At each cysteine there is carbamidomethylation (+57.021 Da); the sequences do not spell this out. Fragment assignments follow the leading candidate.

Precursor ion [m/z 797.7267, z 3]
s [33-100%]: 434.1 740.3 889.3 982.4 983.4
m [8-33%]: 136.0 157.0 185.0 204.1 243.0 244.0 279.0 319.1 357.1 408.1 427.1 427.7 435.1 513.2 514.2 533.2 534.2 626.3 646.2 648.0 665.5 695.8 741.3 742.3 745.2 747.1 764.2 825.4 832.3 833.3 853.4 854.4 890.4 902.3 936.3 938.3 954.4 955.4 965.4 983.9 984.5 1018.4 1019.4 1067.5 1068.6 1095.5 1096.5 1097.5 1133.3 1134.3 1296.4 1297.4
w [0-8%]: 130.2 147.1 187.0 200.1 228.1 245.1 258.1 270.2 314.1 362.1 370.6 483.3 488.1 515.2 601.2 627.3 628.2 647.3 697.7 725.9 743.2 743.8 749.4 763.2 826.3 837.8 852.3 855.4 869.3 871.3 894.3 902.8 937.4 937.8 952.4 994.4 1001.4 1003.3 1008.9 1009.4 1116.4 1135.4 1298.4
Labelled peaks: [(147.1, "y1"), (204.1, "y2"), (319.1, "y3"), (434.1, "y4"), (533.2, "y5"), (646.2, "y6"), (832.3, "y8"), (889.3, "y9"), (1018.4, "y10"), (1133.3, "y11"), (1296.4, "y12"), (270.2, "b2"), (513.2, "b4"), (626.3, "b5"), (740.3, "b6"), (370.6, "b6²⁺"), (853.4, "b7"), (427.7, "b7²⁺"), (982.4, "b8"), (1095.5, "b9"), (187.0, "y2-NH3"), (871.3, "y9-H2O"), (1001.4, "y10-NH3"), (1116.4, "y11-NH3"), (965.4, "b8-NH3"), (825.4, "a7"), (954.4, "a8"), (1067.5, "a9"), (136.0, "Y immonium"), (435.1, "y4 iso1"), (514.2, "b4 iso1"), (534.2, "y5 iso1"), (647.3, "y6 iso1"), (741.3, "b6 iso1"), (833.3, "y8 iso1"), (854.4, "b7 iso1"), (890.4, "y9 iso1"), (1019.4, "y10 iso1"), (1096.5, "b9 iso1"), (1134.3, "y11 iso1"), (1297.4, "y12 iso1")]
Top candidate: LRQDLNLEIYDEGGELVDDGK
Certainty: 99%
Runners-up: none found
Mods: none; Precursor mass error: -0.8 ppm; Matched intensity: 59%

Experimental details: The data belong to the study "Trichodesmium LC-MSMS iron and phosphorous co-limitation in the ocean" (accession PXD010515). The sample material stems from Trichodesmium erythraeum IMS101. Sample conditions: strain: IMS101. The peptides result from digestion with trypsin. Run on Orbitrap Fusion. MS2 resolution: low (0.5 m/z tolerance).